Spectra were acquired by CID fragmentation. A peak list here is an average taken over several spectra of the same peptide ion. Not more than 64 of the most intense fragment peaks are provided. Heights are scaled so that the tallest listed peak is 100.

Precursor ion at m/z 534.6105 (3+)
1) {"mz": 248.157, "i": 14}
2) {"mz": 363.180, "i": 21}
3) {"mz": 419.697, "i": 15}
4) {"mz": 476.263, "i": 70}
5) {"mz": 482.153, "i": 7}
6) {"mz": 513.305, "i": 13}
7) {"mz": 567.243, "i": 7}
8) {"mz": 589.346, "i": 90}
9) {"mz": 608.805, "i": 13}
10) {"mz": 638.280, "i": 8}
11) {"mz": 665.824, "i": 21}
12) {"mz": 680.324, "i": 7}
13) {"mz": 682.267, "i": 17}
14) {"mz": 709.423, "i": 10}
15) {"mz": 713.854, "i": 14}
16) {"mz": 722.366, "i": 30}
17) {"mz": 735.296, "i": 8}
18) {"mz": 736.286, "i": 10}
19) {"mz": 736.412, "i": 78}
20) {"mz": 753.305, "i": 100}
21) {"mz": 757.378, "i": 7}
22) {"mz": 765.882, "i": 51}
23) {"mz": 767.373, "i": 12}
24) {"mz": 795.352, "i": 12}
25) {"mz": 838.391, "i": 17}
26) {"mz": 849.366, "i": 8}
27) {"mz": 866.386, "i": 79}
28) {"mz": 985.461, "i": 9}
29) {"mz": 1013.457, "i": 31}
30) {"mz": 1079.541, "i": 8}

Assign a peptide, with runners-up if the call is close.
ASLNHDDIFILDTK [near certain]

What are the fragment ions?
248.16 → y2
363.18 → y3
476.26 → y4
482.15 → int NHDD
589.35 → y5
608.81 → y10²⁺
638.28 → b6
665.82 → y11²⁺
713.85 → y12-NH3²⁺
722.37 → y12²⁺
735.30 → b7-H2O
736.41 → y6
753.31 → b7
765.88 → y13²⁺
838.39 → a8
849.37 → b8-NH3
866.39 → b8
985.46 → a9
1013.46 → b9
1079.54 → y9

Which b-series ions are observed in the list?
b6, b7, b8 and b9.